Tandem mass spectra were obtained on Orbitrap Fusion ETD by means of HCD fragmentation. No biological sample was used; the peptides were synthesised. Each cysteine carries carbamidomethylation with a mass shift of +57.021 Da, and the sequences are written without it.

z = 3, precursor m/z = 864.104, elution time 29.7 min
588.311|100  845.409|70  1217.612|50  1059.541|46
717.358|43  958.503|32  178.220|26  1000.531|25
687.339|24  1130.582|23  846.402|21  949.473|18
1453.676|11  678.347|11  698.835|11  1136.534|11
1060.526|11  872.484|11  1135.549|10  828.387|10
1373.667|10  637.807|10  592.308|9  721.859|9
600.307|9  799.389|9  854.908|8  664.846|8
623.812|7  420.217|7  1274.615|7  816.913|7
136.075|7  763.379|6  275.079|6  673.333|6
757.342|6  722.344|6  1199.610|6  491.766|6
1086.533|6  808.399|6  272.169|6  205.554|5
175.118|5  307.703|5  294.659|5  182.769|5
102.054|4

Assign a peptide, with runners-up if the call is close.
LGTETRLTQCNVSATLQEPAGTSR
Assignment confidence: 99%

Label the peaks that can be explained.
y1 (175.118) | y4 (420.217) | y6 (588.311) | y6²⁺ (294.659) | y7 (717.358) | y8 (845.409) | y9 (958.503) | y10 (1059.541) | y11 (1130.582) | y12 (1217.612) | b3 (272.169) | b8 (872.484) | b9 (1000.531) | b11 (1274.615) | b11²⁺ (637.807) | b12 (1373.667) | b12²⁺ (687.339) | b15²⁺ (816.913) | y8-NH3 (828.387) | y12-H2O (1199.610) | y12-H2O²⁺ (600.307) | y20-H2O²⁺ (1086.533) | b9-H2O²⁺ (491.766) | b12-H2O²⁺ (678.347) | b13-H2O²⁺ (721.859) | b13-NH3²⁺ (722.344) | b15-NH3²⁺ (808.399) | int CN (275.079) | E immonium (102.054) | y8 isotope (846.402)

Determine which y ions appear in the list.
y1, y4, y6, y7, y8, y9, y10, y11 and y12.